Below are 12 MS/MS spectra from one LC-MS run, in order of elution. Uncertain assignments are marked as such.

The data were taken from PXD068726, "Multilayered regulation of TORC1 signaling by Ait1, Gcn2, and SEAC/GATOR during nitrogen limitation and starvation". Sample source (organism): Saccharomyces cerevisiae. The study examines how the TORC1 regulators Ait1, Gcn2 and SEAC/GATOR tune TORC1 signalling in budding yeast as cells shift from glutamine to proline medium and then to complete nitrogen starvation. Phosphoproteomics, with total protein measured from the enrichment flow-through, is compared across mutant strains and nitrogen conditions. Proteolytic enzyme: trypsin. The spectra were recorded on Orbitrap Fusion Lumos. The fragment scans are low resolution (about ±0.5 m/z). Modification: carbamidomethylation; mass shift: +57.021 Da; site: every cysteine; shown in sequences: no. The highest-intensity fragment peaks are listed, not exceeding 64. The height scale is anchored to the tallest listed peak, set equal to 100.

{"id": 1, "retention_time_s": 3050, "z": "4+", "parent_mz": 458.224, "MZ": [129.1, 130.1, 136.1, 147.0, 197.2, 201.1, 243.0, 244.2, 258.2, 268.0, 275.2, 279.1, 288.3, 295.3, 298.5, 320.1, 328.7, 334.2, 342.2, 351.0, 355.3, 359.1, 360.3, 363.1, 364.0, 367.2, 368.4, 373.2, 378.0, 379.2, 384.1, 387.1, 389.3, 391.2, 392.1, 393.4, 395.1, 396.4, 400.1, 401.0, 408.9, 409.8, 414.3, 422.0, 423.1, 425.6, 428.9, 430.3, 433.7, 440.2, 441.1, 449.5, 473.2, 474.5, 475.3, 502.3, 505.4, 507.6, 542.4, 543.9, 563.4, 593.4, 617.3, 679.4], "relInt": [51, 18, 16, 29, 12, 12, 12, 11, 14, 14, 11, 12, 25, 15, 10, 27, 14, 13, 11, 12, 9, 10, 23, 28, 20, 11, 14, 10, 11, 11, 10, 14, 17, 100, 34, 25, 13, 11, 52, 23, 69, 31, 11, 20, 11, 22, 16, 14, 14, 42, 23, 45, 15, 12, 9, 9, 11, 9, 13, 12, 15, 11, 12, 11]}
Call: RYAPETTSFHS[Phospho]PTKK
Certainty: possible
Could also be: RYAPET[Phospho]TSFHSPTKK [unlikely]; RYAPETT[Phospho]SFHSPTKK [unlikely]; RYAPETTS[Phospho]FHSPTKK [unlikely]
These differ only in where the modification sits.
Ion assignments (best match):
129.1 → a1 or y1-H2O
136.1 → imm(Y)
147.0 → y1
275.2 → y2
320.1 → b2
363.1 → a3
391.2 → b3
392.1 → b3 13C
473.2 → y4
617.3 → b5
679.4 → b11²⁺ or y6-H3PO4

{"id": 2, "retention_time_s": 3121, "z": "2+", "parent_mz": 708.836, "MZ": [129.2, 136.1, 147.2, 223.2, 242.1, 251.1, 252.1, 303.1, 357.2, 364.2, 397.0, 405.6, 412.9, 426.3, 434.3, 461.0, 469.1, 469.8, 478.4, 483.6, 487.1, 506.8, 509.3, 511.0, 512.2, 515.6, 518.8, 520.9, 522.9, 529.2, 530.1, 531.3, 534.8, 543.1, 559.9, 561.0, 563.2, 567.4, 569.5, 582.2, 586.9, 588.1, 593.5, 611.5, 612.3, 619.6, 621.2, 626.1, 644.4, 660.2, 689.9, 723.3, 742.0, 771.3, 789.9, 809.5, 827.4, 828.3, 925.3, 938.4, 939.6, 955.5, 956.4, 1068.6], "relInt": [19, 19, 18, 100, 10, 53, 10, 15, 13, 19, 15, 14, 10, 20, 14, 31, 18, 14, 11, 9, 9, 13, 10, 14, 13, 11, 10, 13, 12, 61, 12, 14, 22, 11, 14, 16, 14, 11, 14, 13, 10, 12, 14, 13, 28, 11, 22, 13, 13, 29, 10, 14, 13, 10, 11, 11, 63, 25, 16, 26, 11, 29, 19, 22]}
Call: SYIQSQT[Phospho]PERK
Certainty: probable
Stretches of unproven order: S1-Y2, S5-T7, P8-E9
Ion assignments:
136.1 → imm(Y)
147.2 → y1
223.2 → a2
251.1 → b2
303.1 → y2
364.2 → b3
529.2 → y4
530.1 → y4 13C
612.3 → y5-H3PO4
827.4 → y7-H3PO4
828.3 → y7-H3PO4 13C
925.3 → y7
955.5 → y8-H3PO4
956.4 → y8-H3PO4 13C
1068.6 → y9-H3PO4

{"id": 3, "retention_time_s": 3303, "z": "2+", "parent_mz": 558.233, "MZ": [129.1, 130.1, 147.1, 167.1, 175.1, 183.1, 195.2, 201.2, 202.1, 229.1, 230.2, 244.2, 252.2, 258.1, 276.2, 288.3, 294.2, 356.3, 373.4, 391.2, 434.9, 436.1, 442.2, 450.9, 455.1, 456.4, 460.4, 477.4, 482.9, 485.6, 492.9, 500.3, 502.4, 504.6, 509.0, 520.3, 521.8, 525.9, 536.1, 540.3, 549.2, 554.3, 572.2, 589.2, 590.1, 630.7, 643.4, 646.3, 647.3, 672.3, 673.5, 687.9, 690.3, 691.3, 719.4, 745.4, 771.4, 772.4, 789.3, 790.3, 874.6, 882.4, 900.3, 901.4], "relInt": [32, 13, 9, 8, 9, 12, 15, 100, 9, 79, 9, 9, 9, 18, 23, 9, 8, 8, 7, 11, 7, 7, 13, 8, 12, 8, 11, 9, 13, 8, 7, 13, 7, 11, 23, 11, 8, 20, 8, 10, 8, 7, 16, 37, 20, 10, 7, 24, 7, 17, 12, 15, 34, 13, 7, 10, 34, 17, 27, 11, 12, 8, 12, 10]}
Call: VEVTS[Phospho]EDEK
Certainty: probable
Could also be: VEVT[Phospho]SEDEK [unlikely]
These differ only in where the modification sits.
Stretches of unproven order: V1-E2, V3-S5
Ion assignments (best match):
129.1 → y1-H2O
147.1 → y1
201.2 → a2
229.1 → b2
258.1 → y2-H2O
276.2 → y2
391.2 → y3
502.4 → y4-H2O
520.3 → y4
549.2 → precursor-H2O²⁺
589.2 → y5-H3PO4
690.3 → y6-H3PO4
691.3 → y6-H3PO4 13C
789.3 → y7-H3PO4
790.3 → y7-H3PO4 13C

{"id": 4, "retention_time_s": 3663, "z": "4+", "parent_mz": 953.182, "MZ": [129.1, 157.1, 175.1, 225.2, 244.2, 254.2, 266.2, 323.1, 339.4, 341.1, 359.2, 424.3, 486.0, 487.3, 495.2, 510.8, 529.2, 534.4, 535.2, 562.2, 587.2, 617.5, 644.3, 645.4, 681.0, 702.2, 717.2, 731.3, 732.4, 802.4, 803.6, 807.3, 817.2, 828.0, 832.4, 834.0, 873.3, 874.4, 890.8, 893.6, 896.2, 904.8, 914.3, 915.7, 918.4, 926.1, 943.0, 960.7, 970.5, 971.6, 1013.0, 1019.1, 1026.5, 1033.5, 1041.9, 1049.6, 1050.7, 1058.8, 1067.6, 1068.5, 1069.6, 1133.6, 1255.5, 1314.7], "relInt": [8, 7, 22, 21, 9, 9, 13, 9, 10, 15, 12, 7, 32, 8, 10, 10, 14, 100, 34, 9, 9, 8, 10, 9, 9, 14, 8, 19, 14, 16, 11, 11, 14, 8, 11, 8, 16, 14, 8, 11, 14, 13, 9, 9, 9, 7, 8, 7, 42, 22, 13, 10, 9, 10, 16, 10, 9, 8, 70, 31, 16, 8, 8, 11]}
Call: not identified

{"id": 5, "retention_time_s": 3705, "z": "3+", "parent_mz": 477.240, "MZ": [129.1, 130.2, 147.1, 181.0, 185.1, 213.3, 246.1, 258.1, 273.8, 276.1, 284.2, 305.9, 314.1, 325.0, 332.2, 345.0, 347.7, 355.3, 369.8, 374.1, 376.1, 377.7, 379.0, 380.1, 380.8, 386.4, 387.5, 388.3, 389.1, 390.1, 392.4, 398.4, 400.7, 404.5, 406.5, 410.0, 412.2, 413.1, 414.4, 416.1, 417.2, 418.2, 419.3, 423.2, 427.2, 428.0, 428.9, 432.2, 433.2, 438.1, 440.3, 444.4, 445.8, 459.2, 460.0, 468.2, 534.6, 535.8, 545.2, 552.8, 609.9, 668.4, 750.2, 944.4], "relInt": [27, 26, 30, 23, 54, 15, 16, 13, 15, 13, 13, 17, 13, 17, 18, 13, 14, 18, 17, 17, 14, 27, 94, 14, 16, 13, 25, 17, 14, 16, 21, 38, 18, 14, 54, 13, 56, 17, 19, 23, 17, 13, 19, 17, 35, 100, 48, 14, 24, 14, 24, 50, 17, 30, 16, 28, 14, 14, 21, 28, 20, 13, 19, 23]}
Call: VIICGHTDCGGIK
Certainty: confident
Stretches of unproven order: V1-I2, G5-H6, T7-C9, G10-I12
Ion assignments:
129.1 → y1-H2O
147.1 → y1
185.1 → a2
213.3 → b2
374.1 → y4
376.1 → y7²⁺
444.4 → y8²⁺ or y12³⁺
468.2 → b4-H2O
552.8 → y10²⁺
750.2 → y7
944.4 → y9

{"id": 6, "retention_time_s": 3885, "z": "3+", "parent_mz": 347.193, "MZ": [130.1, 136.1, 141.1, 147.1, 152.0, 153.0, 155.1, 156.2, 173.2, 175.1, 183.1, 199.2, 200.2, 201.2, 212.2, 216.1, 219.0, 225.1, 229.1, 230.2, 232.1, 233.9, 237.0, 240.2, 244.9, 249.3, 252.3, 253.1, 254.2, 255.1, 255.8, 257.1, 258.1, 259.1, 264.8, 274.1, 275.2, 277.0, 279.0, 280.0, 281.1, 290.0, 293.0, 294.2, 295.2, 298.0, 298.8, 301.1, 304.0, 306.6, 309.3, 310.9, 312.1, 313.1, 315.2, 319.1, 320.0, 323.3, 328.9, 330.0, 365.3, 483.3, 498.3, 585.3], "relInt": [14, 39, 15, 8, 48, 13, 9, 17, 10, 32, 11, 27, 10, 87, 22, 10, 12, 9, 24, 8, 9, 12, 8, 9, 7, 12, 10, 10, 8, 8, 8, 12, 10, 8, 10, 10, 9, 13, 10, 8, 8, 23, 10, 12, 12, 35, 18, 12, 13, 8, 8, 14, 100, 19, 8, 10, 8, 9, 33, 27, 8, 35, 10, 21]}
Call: no confident match

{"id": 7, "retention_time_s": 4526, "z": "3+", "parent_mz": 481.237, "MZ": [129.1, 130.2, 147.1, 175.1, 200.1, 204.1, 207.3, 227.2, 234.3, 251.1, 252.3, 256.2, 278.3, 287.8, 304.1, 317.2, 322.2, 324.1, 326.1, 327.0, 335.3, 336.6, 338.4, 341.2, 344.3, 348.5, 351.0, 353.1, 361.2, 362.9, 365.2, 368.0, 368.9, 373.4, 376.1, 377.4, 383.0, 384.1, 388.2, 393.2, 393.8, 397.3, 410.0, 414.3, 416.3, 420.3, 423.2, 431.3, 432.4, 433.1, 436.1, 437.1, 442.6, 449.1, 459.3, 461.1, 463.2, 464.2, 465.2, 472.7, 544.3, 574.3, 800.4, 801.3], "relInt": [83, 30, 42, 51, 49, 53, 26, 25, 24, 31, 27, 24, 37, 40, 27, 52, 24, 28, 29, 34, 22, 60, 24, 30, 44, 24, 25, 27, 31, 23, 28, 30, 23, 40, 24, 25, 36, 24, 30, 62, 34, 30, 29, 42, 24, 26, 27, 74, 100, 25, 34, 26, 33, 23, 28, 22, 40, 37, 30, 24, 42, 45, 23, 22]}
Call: IHS[Phospho]HDDIINLGK
Certainty: confident
Stretches of unproven order: I1-H2, S3-H4
Ion assignments:
129.1 → y1-H2O
147.1 → y1
204.1 → y2
251.1 → b2
278.3 → b4²⁺
317.2 → y3
344.3 → b6-H3PO4²⁺
393.2 → b6²⁺
431.3 → y4
544.3 → y5
800.4 → b7-H3PO4

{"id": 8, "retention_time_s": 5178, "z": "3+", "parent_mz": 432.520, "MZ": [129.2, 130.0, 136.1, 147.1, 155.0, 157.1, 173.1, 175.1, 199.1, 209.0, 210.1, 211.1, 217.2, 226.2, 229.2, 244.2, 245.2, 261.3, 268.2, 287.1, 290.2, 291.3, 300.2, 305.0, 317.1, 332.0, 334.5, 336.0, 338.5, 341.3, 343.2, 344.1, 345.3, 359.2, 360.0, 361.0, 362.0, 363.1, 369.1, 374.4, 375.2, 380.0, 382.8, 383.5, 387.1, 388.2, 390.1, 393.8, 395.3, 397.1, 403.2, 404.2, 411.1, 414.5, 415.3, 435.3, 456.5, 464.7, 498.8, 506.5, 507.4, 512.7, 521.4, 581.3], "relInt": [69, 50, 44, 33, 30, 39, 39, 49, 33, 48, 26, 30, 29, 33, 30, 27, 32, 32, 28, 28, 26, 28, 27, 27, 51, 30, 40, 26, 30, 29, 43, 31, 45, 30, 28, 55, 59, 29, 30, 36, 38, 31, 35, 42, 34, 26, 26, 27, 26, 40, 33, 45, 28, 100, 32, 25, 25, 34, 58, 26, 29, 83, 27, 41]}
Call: unknown

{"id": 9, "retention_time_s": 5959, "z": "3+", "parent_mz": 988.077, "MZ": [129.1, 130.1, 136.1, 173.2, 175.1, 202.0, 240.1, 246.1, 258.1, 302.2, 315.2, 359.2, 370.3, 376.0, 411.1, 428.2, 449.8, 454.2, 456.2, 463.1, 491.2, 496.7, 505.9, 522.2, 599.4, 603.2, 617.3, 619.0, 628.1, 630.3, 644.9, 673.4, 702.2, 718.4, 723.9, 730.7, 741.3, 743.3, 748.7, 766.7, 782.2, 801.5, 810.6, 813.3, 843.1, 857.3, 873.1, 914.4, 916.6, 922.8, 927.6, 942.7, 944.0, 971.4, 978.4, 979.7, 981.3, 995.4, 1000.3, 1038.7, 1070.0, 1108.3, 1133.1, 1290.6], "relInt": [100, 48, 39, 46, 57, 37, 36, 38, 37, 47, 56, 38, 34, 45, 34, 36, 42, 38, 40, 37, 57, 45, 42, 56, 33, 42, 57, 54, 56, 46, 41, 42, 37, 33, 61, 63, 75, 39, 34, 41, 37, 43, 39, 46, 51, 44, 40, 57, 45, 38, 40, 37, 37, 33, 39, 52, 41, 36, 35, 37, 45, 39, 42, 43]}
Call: DGESLSSSVHYQPQGS[Phospho]DSS[Phospho]LLHDNSR
Certainty: unlikely
Could also be: DGESLSSSVHYQPQGS[Phospho]DS[Phospho]SLLHDNSR [unlikely]; DGES[Phospho]LSSSVHYQPQGSDSS[Phospho]LLHDNSR [unlikely]; DGESLSSSVHYQPQGSDS[Phospho]S[Phospho]LLHDNSR [unlikely]
These differ only in where the modification sits.
Ion assignments (best match):
136.1 → imm(Y)
175.1 → y1
302.2 → b3
376.0 → y3
491.2 → y4
628.1 → y5
741.3 → y6
971.4 → b18²⁺
1108.3 → y9
1290.6 → b12

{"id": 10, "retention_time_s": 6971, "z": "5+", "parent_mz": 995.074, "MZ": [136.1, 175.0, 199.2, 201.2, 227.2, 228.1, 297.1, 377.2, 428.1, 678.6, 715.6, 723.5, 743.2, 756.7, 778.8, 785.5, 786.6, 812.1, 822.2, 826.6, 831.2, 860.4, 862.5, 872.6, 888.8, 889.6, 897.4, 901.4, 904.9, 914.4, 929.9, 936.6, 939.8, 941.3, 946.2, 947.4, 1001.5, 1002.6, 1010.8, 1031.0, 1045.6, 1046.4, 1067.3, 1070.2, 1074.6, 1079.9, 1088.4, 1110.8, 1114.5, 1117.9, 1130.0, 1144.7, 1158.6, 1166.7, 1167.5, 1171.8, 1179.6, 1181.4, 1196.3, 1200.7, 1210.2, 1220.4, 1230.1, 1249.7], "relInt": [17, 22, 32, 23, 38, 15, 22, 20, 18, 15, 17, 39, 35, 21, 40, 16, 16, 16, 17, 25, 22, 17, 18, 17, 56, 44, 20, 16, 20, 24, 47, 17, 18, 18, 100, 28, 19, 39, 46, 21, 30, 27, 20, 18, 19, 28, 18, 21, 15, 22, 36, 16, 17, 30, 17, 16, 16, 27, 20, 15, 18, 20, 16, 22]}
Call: no peptide assigned

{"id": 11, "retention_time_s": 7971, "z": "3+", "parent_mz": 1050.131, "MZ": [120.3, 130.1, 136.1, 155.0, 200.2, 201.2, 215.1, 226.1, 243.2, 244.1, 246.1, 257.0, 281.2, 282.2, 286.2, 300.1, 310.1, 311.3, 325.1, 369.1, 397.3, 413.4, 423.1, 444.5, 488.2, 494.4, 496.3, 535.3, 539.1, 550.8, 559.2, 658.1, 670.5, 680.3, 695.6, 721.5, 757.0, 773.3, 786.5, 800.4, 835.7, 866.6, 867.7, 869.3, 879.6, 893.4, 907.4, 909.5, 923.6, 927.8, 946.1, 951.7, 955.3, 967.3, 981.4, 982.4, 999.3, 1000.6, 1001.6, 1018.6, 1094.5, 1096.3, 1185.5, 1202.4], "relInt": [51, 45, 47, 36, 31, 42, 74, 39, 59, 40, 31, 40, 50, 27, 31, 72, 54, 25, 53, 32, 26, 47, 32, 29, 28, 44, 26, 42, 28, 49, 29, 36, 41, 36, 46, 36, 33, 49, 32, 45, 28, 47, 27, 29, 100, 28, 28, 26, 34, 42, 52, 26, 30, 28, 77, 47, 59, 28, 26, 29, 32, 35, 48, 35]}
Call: unidentified

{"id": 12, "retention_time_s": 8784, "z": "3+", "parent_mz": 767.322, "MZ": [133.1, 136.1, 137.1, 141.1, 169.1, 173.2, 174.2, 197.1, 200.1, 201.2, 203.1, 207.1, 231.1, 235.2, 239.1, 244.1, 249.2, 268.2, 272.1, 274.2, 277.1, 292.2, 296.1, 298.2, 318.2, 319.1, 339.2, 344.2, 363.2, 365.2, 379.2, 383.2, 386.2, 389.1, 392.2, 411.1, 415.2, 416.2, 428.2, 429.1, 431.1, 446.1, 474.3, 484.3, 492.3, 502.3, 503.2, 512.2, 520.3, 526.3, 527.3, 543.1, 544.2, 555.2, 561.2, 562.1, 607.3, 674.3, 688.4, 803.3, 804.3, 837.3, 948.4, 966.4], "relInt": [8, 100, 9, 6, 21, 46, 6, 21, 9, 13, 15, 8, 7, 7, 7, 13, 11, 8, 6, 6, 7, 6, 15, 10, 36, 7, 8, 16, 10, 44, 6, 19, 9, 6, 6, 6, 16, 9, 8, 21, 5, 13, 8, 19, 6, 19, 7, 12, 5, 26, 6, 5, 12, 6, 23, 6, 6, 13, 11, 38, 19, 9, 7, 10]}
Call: SLPVFASADDYAQYLDQDS[Phospho]D
Certainty: likely
Could also be: SLPVFAS[Phospho]ADDYAQYLDQDSD [unlikely]
These differ only in where the modification sits.
Ion assignments (best match):
136.1 → imm(Y)
173.2 → a2
201.2 → b2
203.1 → y2-H3PO4
298.2 → b3
318.2 → y3-H3PO4
446.1 → y4-H3PO4
502.3 → b10²⁺
526.3 → b5-H2O or y4-H2O
544.2 → y4
561.2 → y5-H3PO4
562.1 → y5-H3PO4 13C
674.3 → y6-H3PO4 or b13-H2O²⁺
837.3 → y7-H3PO4